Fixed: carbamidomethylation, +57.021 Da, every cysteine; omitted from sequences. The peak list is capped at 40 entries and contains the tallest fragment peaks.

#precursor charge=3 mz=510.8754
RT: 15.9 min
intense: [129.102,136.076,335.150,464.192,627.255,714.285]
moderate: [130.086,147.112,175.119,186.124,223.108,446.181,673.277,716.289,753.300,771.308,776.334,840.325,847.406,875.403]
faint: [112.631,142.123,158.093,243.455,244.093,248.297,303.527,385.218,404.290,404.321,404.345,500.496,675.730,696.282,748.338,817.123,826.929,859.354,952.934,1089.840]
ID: GKNEEDSGSYECR (99%)
Modified residues: only the fixed ones; Intensity explained: 63%; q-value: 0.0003; Protein match: Hemicentin-1 (A0A5K4FDL1); Precursor neutral mass: 1529.604 Da; Residues the ladder does not order: G1-K2, N3-D6
Interpreted peaks: 136.076 [immonium Y]; 158.093 [y1-NH3]; 175.119 [y1]; 186.124 [b2]; 244.093 [NE internal]; 335.150 [y2]; 446.181 [y3-H2O]; 464.192 [y3]; 627.255 [y4]; 673.277 [b6]; 696.282 [y5-H2O]; 714.285 [y5]; 753.300 [y6-H2O]; 771.308 [y6]; 840.325 [y7-H2O]

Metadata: The sample was sourced from Schistosoma mansoni. Digest: trypsin.